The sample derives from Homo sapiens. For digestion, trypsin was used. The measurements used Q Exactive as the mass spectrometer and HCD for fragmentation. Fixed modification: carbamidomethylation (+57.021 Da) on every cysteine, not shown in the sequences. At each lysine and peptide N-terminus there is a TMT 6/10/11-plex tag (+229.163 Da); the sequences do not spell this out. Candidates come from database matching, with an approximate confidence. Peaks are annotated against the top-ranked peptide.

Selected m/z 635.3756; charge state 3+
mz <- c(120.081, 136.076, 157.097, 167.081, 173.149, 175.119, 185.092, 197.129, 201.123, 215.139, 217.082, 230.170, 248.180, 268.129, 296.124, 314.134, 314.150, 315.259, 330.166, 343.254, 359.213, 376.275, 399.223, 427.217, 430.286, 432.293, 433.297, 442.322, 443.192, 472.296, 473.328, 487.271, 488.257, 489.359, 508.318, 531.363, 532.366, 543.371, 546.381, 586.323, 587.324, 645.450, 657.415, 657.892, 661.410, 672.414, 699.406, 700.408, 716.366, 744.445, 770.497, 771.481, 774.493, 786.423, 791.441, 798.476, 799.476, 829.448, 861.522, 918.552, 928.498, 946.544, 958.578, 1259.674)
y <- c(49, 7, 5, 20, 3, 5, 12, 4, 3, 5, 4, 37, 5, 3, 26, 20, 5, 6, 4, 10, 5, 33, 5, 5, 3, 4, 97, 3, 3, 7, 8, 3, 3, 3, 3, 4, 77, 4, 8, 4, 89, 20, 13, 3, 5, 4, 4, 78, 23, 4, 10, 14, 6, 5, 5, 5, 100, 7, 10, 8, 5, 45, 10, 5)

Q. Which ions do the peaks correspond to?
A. 376.28 = y1 +K; 433.30 = y2 +G; 532.37 = y3 +V; 645.45 = y4 +I; 774.49 = y5 +E; 861.52 = y6 +S; 958.58 = y7 +P; 343.25 = b1 +L; 472.30 = b2 +E; 587.32 = b3 +D; 700.41 = b4 +L; 799.48 = b5 +V; 946.54 = b6 +F; 1259.67 = b9 +PSE; 315.26 = a1; 672.41 = a4; 771.48 = a5; 918.55 = a6; 157.10 = internal-VG; 167.08 = internal-PS-H2O; 185.09 = internal-PS; 217.08 = internal-SE; 296.12 = internal-PSE-H2O; 314.13 = internal-PSE; 330.17 = internal-SEI; 399.22 = internal-EIVG; 427.22 = internal-PSEI; 120.08 = F immonium; 230.17 = intact tag

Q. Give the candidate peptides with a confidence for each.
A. LEDLVFPSEIVGK
Est. probability: 99%

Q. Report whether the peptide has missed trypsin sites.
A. Missed cleavages: none.

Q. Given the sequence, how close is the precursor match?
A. m/z (calc) = 635.3763; error = -1.2 ppm.

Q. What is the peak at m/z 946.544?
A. The peak at m/z 946.544 is the ion b6, which here means the first 6 residues (LEDLVF), charge 1+.